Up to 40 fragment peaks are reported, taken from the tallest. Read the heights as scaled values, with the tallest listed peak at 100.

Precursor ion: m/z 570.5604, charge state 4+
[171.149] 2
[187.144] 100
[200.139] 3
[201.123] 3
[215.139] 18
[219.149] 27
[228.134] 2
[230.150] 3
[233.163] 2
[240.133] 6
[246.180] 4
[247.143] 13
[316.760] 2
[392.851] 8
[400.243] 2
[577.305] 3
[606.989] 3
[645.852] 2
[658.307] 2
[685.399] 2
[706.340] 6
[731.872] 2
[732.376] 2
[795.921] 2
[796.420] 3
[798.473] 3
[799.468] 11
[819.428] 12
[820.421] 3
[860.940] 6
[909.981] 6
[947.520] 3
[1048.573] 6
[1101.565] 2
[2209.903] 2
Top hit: TIFVVEKGDEITKLEEAMVK (prob. 0.99)
Modifications: none
Formula: C102H171N23O33S
Error: -0.2 ppm
Matched intensity: 82%
Bond coverage: 11 of 19
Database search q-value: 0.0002
Protein's organism: Saccharomyces cerevisiae
Residues whose order the peaks leave open: T1-I2, F3-V4, V5-E6, G8-D9, E10-I11, E16-M18, V19-K20
Assignments:
246.180,y2
577.305,y5
706.340,y6
819.428,y7
947.520,y8
1048.573,y9
645.852,y11^2+
731.872,y13^2+
795.921,y14^2+
909.981,y16^2+
606.989,y16^3+
215.139,b2
799.468,b7-18
400.243,b7-18^2+
187.144,a2
219.149,int(FV-28)
230.150,int(TK)
247.143,int(FV)
732.376,y13^2+ isotope
796.420,y14^2+ isotope

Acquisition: The sample under study is from Saccharomyces cerevisiae. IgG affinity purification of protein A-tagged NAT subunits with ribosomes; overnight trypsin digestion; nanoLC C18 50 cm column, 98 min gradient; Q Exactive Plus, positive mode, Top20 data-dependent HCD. Proteins were proteolysed with trypsin. For these spectra the fragmentation method was HCD.